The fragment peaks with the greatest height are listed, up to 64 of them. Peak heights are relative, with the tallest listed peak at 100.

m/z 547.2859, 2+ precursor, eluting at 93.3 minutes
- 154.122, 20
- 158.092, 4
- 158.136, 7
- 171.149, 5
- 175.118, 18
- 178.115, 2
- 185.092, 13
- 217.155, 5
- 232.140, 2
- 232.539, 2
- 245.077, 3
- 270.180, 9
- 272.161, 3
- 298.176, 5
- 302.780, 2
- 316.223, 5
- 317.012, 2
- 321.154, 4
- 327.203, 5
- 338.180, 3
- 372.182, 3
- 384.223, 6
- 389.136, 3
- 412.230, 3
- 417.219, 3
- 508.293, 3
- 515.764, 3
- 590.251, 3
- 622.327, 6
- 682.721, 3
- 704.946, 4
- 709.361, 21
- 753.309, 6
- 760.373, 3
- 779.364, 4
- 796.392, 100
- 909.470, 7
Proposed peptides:
1. [+42.0106]-AAISSNGLYR | 99%
Mods: acetylation on the N-terminus
Chemical formula: C47H76N14O16
Precursor error: +0.8 ppm
Intensity explained: 65%
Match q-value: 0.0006
Protein's organism: Chlamydomonas reinhardtii
Order taken from the database: A1-A2, N6-L8
Labelled peaks: 175.118 (y1), 338.180 (y2), 622.327 (y5), 709.361 (y6), 796.392 (y7), 909.470 (y8), 185.092 (b2), 298.176 (b3), 158.092 (y1-NH3), 321.154 (y2-NH3), 779.364 (y7-NH3), 270.180 (a3), 272.161 (AIS internal)

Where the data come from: Sample source (organism): Chlamydomonas reinhardtii. The study maps in vivo protease substrates of the two metacaspases (type I and type II) of the green alga Chlamydomonas reinhardtii under standard conditions and salt stress. Wild type and each metacaspase mutant were differentially labelled at protein N-termini, mixed 1:1, and N-terminal peptides enriched, giving four mixed samples (two mutants by two conditions). Proteolysis was carried out with trypsin. The instrument used was Q Exactive HF.